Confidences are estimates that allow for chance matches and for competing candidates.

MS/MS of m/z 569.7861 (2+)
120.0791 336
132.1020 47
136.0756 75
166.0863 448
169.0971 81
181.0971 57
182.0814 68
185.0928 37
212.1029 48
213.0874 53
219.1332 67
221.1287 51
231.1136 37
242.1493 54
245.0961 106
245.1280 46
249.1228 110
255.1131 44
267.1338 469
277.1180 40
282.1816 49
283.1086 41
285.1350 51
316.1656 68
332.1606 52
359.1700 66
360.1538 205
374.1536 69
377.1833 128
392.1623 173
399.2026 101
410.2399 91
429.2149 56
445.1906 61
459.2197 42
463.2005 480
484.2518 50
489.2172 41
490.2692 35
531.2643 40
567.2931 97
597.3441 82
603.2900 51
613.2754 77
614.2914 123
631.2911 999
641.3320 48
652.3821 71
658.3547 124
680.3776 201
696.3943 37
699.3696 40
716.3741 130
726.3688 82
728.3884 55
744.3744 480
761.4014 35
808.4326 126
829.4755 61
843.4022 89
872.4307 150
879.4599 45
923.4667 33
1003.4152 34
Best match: M[Oxidation]PFAPAIQTF - secure
PTMs: oxidation on M1 | Monoisotopic mass: 1137.5529 Da | Precursor error: +4.2 ppm | Matched intensity: 72% | Backbone bonds with an ion: 7 of 9 | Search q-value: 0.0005 | Protein: Ubiquitin-like modifier-activating enzyme 7 (UBA7, P41226) | Location: 897-906 | Organism: Homo sapiens
Explained peaks: imm F 120.0791, y1 166.0863, int. AP 169.0971, b2-CH4SO 181.0971, int. IQ 242.1493, b2 245.0961, int. PF 245.1280, y2-H2O 249.1228, y2 267.1338, int. PAI 282.1816, int. PFA 316.1656, b3-H2O 374.1536, y3-H2O 377.1833, b3 392.1623, b4-CH4SO 399.2026, int. PAIQ 410.2399, b4-H2O 445.1906, b4 463.2005, int. PFAPA 484.2518, y4-H2O 490.2692, b6-CH4SO 567.2931, b6-H2O 613.2754, b6 631.2911, y6-H2O 658.3547, b7-CH4SO 680.3776, b7-H2O 726.3688, b7 744.3744, b8-CH4SO 808.4326, b8 872.4307

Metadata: Sample source (organism): Homo sapiens. Sample conditions: strain: C1R.B*35:01; material: B-lymphoblastoid cells; genotype: transfected with HLA-B*35:01; treatment: uninfected; extract: HLA class I peptides immunopurified with W6/32 antibody; fraction: pool 4. No protease step here; the peptides were measured undigested. The mass spectrometer was Q Exactive.